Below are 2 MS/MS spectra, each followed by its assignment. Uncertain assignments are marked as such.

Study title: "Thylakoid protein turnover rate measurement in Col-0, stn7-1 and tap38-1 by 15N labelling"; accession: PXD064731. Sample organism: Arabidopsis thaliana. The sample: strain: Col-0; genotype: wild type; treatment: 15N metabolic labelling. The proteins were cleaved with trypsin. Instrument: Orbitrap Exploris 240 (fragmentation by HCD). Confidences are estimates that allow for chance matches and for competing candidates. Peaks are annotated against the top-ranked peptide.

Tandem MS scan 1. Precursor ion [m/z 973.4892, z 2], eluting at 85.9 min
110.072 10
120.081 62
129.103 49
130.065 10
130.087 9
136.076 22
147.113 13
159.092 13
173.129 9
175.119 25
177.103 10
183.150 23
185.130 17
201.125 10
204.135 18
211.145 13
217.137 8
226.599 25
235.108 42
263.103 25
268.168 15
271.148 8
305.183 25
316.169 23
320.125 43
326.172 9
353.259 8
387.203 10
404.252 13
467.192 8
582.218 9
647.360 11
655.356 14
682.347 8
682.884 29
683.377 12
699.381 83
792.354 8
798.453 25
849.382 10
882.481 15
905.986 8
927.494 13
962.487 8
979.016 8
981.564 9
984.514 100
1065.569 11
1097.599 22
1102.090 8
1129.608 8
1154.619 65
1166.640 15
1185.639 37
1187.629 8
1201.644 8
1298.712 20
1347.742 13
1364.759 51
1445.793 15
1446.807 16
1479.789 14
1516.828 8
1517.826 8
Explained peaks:
y(1): 175.119
y(6): 699.381
y(7): 798.453
y(8): 927.494
y(9): 984.514
y(10): 1097.599
y(11): 1154.619
y(13): 1364.759
y(13)^2+: 682.884
y(14): 1479.789
b(2): 263.103
b(3): 320.125
b(4): 467.192
b(5): 582.218
b(7): 792.354
b(8): 849.382
y(13)-NH3: 1347.742
a(2): 235.108
PL-CO internal: 183.150
PL internal: 211.145
PLG internal: 268.168
DPL internal: 326.172
imm F: 120.081
Best match: DFGFDPLGLGEVPANLER
ID confidence: very strong

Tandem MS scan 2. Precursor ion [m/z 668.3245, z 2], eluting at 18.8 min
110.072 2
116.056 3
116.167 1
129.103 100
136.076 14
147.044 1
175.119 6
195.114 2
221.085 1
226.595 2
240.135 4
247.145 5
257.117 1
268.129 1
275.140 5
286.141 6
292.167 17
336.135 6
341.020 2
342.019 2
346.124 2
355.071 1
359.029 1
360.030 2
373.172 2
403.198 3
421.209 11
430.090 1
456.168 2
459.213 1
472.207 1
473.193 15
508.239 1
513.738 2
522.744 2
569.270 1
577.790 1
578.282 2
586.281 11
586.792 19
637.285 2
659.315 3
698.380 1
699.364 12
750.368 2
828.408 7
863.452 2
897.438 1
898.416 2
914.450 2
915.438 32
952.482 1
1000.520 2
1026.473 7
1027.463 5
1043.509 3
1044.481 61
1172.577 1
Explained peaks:
y(2): 336.135
y(3): 473.193
y(4): 586.281
y(5): 699.364
y(6): 828.408
y(7): 915.438
y(8): 1044.481
y(8)^2+: 522.744
y(9): 1172.577
y(9)^2+: 586.792
b(2): 292.167
b(3): 421.209
b(4): 508.239
b(5): 637.285
b(6): 750.368
b(7): 863.452
b(8): 1000.520
y(3)-NH3: 456.168
y(7)-NH3: 898.416
y(8)-H2O: 1026.473
y(8)-NH3: 1027.463
y(8)-H2O^2+: 513.738
y(9)-H2O^2+: 577.790
y(9)-NH3^2+: 578.282
b(2)-NH3: 275.140
b(3)-H2O: 403.198
p-H2O^2+: 659.315
ESE internal: 346.124
ESEL internal: 459.213
imm H: 110.072
imm Y: 136.076
Best match: YKESELIHC(+57.02)R(+0.98)
ID confidence: moderate